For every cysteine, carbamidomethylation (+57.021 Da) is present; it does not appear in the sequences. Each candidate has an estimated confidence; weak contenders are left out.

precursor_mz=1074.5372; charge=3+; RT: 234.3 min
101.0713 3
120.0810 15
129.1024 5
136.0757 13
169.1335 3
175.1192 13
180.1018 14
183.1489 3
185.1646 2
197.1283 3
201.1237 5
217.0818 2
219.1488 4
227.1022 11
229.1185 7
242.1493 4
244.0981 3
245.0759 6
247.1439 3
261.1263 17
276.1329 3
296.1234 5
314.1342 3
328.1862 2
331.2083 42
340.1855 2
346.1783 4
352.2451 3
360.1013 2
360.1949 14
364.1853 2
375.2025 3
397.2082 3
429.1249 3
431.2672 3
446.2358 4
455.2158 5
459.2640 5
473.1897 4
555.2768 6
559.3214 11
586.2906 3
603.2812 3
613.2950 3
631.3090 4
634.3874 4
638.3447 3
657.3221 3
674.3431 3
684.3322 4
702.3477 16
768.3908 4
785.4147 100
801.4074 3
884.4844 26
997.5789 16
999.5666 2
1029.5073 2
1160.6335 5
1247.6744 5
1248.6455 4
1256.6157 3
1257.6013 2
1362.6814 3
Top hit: LM[+15.9949]VVGDAPESIQFVLDEDSYLVPELDGVR - 99%
Modifications: oxidation on M2
Elemental formula: C143H225N33O49S
Calculated mass: 3220.5850 Da
Precursor error: +1.5 ppm
Backbone bonds with an ion: 15 of 28
From protein: Vacuolar protein sorting-associated protein 16 homolog (VPS16, Q9H269)
Species: Homo sapiens
Measured neutral mass: 3220.590 Da
What each peak is:
101.0713 3 imm Q
120.0810 15 imm F
129.1024 5 unknown
136.0757 13 imm Y
169.1335 3 unknown
175.1192 13 y1+
180.1018 14 unknown
183.1489 3 unknown
185.1646 2 unknown
197.1283 3 b2-CH4SO+
201.1237 5 SI internal
217.0818 2 ES internal
219.1488 4 FV-CO internal
227.1022 11 PE internal
229.1185 7 LD internal
242.1493 4 IQ internal
244.0981 3 unknown
245.0759 6 DE internal
247.1439 3 FV internal
261.1263 17 b2+
276.1329 3 QF internal
296.1234 5 PES-H2O internal
314.1342 3 PES internal
328.1862 2 VLD internal
331.2083 42 y3+
340.1855 2 PEL internal
346.1783 4 M[+15.9949]VV internal
352.2451 3 unknown
360.1013 2 DED internal
360.1949 14 b3+
364.1853 2 SYL internal
375.2025 3 QFV internal
397.2082 3 unknown
429.1249 3 unknown
431.2672 3 a4+
446.2358 4 y4+
455.2158 5 PELD internal
459.2640 5 b4+
473.1897 4 LDED internal
555.2768 6 PESIQ internal
559.3214 11 y5+
586.2906 3 unknown
603.2812 3 unknown
613.2950 3 b6-H2O+
631.3090 4 b6+
634.3874 4 unknown
638.3447 3 unknown
657.3221 3 unknown
674.3431 3 unknown
684.3322 4 b7-H2O+
702.3477 16 b7+
768.3908 4 y7-NH3+
785.4147 100 y7+
801.4074 3 unknown
884.4844 26 y8+
997.5789 16 unknown
999.5666 2 unknown
1029.5073 2 unknown
1160.6335 5 y10+
1247.6744 5 y11+
1248.6455 4 unknown
1256.6157 3 b12+
1257.6013 2 unknown
1362.6814 3 y12+

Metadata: Organism(s): Homo sapiens. Experimental condition: material: peripheral blood mononuclear cells; treatment: inflammatory stimulation plus dexamethasone; extract: nuclear proteins; method: Q Exactive LC-MS/MS. The digesting enzyme was trypsin. The technique used to fragment the peptides was HCD.